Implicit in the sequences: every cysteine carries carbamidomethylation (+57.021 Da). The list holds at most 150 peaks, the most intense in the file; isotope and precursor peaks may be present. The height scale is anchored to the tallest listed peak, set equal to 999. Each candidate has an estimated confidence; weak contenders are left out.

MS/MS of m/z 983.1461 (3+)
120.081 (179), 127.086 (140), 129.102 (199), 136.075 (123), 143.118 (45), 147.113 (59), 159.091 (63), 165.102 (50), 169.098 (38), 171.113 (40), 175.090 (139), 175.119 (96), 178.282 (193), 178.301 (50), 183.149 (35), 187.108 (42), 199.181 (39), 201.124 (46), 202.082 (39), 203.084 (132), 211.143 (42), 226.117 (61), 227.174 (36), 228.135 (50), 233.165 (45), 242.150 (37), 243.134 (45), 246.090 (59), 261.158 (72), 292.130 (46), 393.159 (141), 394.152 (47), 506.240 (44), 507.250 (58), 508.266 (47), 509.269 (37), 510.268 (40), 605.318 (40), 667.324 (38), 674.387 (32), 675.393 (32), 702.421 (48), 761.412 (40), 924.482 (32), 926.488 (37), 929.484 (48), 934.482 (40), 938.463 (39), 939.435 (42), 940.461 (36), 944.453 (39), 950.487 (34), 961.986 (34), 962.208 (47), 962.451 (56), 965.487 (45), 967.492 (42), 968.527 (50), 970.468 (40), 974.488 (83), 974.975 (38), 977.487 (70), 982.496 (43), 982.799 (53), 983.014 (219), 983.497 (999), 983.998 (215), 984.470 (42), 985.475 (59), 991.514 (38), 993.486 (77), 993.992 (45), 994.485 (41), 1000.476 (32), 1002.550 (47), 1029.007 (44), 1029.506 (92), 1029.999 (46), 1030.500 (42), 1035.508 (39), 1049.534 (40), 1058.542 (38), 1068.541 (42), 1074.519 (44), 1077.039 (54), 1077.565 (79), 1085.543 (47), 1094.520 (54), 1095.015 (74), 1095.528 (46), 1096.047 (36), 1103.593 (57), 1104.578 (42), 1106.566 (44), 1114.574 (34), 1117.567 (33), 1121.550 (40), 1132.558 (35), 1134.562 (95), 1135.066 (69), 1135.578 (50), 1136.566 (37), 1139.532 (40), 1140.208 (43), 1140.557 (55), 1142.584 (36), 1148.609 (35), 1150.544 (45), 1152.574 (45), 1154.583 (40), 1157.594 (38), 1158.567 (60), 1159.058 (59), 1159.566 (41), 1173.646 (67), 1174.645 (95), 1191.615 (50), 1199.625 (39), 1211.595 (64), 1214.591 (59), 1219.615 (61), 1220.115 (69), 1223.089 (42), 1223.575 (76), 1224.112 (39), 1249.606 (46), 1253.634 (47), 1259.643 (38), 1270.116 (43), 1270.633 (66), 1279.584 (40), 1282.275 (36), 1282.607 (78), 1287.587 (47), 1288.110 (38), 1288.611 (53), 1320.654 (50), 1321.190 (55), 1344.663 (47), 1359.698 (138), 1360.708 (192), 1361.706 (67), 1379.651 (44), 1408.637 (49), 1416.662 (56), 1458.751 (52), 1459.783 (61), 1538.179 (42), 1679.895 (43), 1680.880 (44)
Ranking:
* FCTTGIDGAMTIWDFKTLESSIQGLR [90%]
PTMs: only the fixed ones; Precursor error: -3.1 ppm; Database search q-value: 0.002; Source protein: Actin-related protein 2/3 complex subunit 1A (Arpc1a, Q9R0Q6); Location: 343-368; Protein's organism: Mus musculus
Fragment annotation: 120.081 [immonium F] | 159.091 [immonium W] | 175.119 [y1] | 977.487 [precursor-NH3 3+] | 1002.550 [y9] | 1068.541 [y19-NH3 2+] | 1077.039 [y19 2+] | 1094.520 [b19 2+] | 1095.015 [b19 2+ isotope] | 1103.593 [y10] | 1134.562 [y20 2+] | 1135.066 [y20 2+ isotope] | 1219.615 [y22 2+] | 1220.115 [y22 2+ isotope] | 1270.116 [y23 2+] | 1320.654 [y24 2+] | 1679.895 [y14]

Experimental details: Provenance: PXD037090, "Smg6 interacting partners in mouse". Source species: Mus musculus. Recorded for this sample: material: chromatoid body from testis; genotype: control (Smg6 floxed, Ngn3-Cre negative); extract: DDX4 immunoprecipitation (chromatoid body isolation). Protease: trypsin. The instrument in this experiment was LTQ Orbitrap Elite; ions were fragmented by HCD.